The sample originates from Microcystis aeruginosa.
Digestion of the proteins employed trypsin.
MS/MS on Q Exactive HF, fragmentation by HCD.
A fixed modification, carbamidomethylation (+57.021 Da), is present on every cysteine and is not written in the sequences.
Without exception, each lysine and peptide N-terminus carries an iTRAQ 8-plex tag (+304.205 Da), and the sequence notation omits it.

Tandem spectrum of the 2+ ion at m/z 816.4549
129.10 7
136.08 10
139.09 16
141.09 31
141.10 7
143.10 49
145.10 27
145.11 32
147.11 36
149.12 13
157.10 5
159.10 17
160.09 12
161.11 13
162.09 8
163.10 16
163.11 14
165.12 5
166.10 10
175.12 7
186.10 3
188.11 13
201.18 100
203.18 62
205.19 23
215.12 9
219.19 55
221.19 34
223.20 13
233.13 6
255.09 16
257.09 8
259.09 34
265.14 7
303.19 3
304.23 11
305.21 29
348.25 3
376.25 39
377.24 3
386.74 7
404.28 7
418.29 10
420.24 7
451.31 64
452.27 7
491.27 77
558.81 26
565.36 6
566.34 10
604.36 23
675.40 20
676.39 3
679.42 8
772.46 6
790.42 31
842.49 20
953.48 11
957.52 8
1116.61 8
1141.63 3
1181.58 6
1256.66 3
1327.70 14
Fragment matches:
451.31: y1 +K
566.34: y2 +D
679.42: y3 +I
842.49: y4 +Y
957.52: y5 +N[Deamidated]
1141.63: y7 +LA
1256.66: y8 +D
376.25: b1 +A
491.27: b2 +D
604.36: b3 +L
675.40: b4 +A
790.42: b5 +N[Deamidated]
953.48: b6 +Y
1181.58: b8 +ID
348.25: a1
136.08: imm Y
305.21: whole tag
Interpretation: ADLAN[Deamidated]YIDK
Confidence: 99%
Modified residues: deamidation on N5; Formula: C59[13C]14H118N16[15N]2O23; Error: -4.6 ppm; Intensity explained: 31%; Bond coverage: 8 of 8; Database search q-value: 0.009; Protein match: Alpha-1,4 glucan phosphorylase (MAE_04590, B0JNB7); Residues: 19-27; Organism: Microcystis aeruginosa; Measured neutral mass: 1630.895 Da; Residues the ladder does not order: none